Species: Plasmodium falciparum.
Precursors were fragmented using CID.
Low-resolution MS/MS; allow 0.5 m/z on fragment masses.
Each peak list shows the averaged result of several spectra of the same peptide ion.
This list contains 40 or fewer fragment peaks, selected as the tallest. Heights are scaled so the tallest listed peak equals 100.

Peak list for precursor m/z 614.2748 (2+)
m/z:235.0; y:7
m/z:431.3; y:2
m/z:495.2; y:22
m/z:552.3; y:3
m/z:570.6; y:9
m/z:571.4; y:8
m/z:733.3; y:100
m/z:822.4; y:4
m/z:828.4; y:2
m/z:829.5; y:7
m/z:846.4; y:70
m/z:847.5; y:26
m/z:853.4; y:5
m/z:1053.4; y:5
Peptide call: SFM[Oxidation]INDNTNR 99%
Monoisotopic mass: 1226.5350 Da
Cleavages seen: 5 of 9
Residues whose order the peaks leave open: N5-N9
Labelled peaks:
- b2, 235.0
- b4, 495.2
- y9++, 570.6
- y6, 733.3
- y7-H2O, 828.4
- y7-NH3, 829.5
- y7, 846.4
- y7 isotope, 847.5
- b9, 1053.4